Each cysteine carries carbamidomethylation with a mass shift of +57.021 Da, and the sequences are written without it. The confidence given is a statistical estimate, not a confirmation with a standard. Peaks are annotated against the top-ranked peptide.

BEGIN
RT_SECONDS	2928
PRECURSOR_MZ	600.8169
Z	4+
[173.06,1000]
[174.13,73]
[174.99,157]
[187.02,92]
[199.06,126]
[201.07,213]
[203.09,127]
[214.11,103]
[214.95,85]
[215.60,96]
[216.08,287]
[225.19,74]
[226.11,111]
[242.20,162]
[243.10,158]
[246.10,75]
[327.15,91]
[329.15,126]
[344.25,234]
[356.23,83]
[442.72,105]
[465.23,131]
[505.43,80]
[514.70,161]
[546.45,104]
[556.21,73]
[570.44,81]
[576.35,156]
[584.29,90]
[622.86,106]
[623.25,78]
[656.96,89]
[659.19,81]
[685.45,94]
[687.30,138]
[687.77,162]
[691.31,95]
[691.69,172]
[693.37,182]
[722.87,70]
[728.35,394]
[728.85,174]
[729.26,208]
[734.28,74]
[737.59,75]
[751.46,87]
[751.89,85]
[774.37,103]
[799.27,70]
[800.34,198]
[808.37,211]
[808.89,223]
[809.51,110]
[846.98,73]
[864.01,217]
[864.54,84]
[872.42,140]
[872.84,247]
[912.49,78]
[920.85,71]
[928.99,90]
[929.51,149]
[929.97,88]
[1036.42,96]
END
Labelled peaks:
y1 +R 174.99
y3^2+ +RV 215.60
y6^2+ +GAE 344.25
y8 +LE 929.51
y8^2+ 465.23
y11^2+ +SEV 623.25
y12^2+ +E 687.77
y13^2+ +K 751.46
y14^2+ +N 808.89
y15^2+ +Q 872.42
y16^2+ +L 928.99
y18^2+ +SQ 1036.42
y19^3+ +Q 734.28
b2 +SL 201.07
b3 +Q 329.15
a2 173.06
b9^2+ or y9^2+ 514.70
Putative peptide: SLQSQLQNKESEVLEGAERVR
Match confidence: 99%
Could also be: none
Mods: none
Molecular formula: C99H170N32O37
Theoretical neutral mass: 2399.2405 Da
Error: -0.8 ppm
Bonds covered: 12 of 20
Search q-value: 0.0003
Protein: Golgin subfamily B member 1 (GOLGB1, Q14789)
Organism: Homo sapiens
Neutral mass: 2399.238 Da

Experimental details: Derived from Homo sapiens. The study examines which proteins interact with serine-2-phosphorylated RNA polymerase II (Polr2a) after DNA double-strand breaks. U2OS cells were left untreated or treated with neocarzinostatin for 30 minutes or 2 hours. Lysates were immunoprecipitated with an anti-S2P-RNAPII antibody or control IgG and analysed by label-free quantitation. Sample conditions: strain: U2OS; material: cell lysate immunoprecipitate; treatment: neocarzinostatin; time: 2 h; antibody: S2P-RNAPII; extract: immunoprecipitation, on-bead digestion. The enzyme used for digestion was trypsin. Acquired on Orbitrap Fusion Lumos with HCD. Low-resolution MS/MS; allow 0.5 m/z on fragment masses.